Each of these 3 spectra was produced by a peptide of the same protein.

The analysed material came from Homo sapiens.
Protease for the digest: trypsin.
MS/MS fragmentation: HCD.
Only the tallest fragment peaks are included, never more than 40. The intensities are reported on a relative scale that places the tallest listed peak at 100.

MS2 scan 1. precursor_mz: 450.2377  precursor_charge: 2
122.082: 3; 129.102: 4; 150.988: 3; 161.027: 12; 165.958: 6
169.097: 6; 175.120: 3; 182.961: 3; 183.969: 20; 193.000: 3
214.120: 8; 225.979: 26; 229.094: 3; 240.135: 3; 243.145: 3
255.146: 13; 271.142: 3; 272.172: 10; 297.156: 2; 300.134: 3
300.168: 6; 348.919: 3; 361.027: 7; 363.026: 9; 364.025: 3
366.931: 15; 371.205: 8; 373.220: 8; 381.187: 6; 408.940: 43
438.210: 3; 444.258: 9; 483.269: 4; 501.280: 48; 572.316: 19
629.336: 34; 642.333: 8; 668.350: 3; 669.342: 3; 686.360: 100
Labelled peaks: 686.360 y8, 501.280 y5, 629.336 y7, 572.316 y6, 255.146 y2-NH3, 272.172 y2, 444.258 y4, 373.220 y3, 214.120 b3, 381.187 b6-H2O, 483.269 y5-H2O, 669.342 y8-NH3, 271.142 b4, 668.350 y8-H2O, 438.210 b7-H2O, 243.145 a4, 175.120 y1
Match: GGVGGAGATPR
Confidence: very strong, 99%

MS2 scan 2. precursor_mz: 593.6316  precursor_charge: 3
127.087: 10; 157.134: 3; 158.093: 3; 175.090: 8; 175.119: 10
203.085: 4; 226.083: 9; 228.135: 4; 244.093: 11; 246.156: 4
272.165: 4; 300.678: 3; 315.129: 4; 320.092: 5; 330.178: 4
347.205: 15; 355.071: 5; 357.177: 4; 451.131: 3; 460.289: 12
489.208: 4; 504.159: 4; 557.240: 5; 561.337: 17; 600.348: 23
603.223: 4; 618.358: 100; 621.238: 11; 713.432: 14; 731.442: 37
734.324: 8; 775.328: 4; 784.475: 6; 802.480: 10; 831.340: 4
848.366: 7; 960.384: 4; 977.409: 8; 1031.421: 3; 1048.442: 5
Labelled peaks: 618.358 y6, 731.442 y7, 600.348 y6-H2O, 561.337 y5, 347.205 y3, 713.432 y7-H2O, 460.289 y4, 244.093 int NE, 621.238 b6, 175.119 y1, 802.480 y8, 226.083 int NE-H2O, 734.324 b7, 977.409 b9, 175.090 a2, 848.366 b8, 784.475 y8-H2O, 320.092 int GM[Oxidation]D, 1048.442 b10, 557.240 b6-CH4SO, 246.156 y2, 228.135 int LN, 504.159 b5-H2O, 603.223 b6-H2O, 315.129 int NEA, 330.178 y3-NH3, 960.384 b9-NH3, 357.177 int LNE, 203.085 b2, 272.165 y5-H2O^2, 831.340 b8-NH3, 300.678 y6-H2O^2, 1031.421 b10-NH3, 451.131 int MGM[Oxidation]D, 158.093 y1-NH3
Match: AMGM[Oxidation]DVLNEAIGTLTAR
Confidence: strong, 90%
Other candidates: AM[Oxidation]GMDVLNEAIGTLTAR, very weak, 10%

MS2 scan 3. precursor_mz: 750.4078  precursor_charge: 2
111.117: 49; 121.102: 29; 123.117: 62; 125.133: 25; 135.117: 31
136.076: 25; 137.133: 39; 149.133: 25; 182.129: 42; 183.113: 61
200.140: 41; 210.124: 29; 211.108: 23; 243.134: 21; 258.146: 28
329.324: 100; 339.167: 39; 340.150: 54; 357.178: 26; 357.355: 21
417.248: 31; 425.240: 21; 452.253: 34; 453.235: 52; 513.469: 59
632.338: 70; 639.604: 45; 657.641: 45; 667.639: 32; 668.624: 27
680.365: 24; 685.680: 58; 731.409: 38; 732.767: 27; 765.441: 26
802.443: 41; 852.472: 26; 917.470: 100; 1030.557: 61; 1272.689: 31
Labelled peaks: 917.470 y9, 632.338 y6, 1030.557 y10, 340.150 b3-NH3, 453.235 b4-NH3, 200.140 a2, 802.443 y8, 339.167 b3-H2O, 731.409 y7, 452.253 b4-H2O, 1272.689 y12, 417.248 y4, 210.124 b2-H2O, 258.146 y2-NH3, 357.178 b3, 680.365 b6-H2O, 211.108 b2-NH3, 243.134 int EL
Match: QVELLDAVSQAAQK
Confidence: very strong, 99%

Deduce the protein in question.
Amyloid-beta A4 precursor protein-binding family B member 3 (APBB3, O95704).

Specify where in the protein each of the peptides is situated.
QVELLDAVSQAAQK (277-290), AMGMDVLNEAIGTLTAR (304-320), GGVGGAGATPR (455-465).

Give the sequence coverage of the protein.
Out of 486 residues, 42; that is 9%.